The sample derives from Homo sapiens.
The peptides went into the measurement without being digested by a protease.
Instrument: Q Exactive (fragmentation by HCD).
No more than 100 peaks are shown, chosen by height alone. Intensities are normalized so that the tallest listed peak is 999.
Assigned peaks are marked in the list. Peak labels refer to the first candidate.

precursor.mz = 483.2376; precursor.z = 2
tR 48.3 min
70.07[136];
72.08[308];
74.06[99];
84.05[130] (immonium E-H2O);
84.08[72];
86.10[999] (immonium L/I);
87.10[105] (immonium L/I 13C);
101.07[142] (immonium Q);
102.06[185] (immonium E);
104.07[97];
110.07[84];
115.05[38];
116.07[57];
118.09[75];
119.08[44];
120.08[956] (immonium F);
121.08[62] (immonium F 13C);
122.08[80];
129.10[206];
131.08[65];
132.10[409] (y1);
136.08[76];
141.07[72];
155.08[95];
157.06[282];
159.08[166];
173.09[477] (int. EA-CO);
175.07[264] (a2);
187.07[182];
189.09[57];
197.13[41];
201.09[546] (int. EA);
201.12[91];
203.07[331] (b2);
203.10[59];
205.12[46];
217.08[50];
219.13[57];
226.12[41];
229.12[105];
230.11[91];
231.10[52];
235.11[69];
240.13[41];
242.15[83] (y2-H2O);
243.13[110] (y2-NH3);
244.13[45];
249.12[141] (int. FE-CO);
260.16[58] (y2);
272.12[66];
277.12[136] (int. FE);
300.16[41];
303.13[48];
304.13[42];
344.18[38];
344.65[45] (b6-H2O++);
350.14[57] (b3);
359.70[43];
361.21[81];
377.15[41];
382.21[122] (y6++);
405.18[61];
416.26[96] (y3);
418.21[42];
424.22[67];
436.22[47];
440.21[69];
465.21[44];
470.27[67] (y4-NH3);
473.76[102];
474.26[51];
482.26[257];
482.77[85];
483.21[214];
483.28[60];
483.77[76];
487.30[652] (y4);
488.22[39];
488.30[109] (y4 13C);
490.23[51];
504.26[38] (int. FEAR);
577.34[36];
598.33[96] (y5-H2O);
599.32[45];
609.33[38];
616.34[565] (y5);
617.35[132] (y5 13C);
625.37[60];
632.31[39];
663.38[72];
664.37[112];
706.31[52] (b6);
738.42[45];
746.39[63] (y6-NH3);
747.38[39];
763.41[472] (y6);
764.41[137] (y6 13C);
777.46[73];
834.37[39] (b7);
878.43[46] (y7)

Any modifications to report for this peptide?
No, there is none to report.

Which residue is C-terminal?
Leucine or isoleucine [L/I].

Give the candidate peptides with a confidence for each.
SDFEARQL [very high]

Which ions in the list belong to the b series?
b2, b3, b6 and b7.